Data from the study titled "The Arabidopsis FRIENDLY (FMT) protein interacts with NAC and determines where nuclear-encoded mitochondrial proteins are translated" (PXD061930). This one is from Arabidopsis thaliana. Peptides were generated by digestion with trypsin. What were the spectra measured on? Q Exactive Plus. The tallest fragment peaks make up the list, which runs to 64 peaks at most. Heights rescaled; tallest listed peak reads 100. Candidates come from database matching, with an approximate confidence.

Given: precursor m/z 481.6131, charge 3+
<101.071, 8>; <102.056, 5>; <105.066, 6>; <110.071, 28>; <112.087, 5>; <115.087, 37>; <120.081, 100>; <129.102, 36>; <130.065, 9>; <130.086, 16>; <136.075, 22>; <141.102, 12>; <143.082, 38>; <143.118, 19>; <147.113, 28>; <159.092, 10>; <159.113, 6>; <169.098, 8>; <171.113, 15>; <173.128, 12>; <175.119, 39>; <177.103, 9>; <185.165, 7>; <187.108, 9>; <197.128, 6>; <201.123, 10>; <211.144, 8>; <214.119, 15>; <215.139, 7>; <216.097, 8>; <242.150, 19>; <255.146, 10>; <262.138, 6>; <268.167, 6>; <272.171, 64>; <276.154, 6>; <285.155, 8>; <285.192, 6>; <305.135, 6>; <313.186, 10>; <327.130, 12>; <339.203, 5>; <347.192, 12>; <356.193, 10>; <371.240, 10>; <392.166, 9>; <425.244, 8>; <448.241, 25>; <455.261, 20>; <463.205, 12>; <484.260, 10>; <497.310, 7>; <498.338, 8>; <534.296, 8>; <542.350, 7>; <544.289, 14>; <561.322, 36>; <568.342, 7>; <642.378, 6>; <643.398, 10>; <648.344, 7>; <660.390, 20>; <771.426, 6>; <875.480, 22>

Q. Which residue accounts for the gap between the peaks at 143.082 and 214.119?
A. A residue mass of 71.037, that of alanine (A), matches the observed gap of 71.037.

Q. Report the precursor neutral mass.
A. A neutral mass of 1441.817 Da follows from (m/z − 1.00728) × 3.

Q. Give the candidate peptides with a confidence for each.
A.
#1 AAAVAALSQVLTAEK, secure, 99%

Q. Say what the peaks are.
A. y1 (147.113); y2 (276.154); y3 (347.192); y4 (448.241); y5 (561.322); y6 (660.390); y8 (875.480); b2 (143.082); b3 (214.119); b4 (313.186); b6 (455.261); b7 (568.342); y1-H2O (129.102); y1-NH3 (130.086); y5-NH3 (544.289); y6-H2O (642.378); y7-NH3 (771.426); a2 (115.087); a4 (285.192); int AAV (242.150); Imm-Q (101.071); Imm-E (102.056)

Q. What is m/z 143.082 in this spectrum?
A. At m/z 143.082: b2, corresponding to the first 2 residues (AA), charge 1+.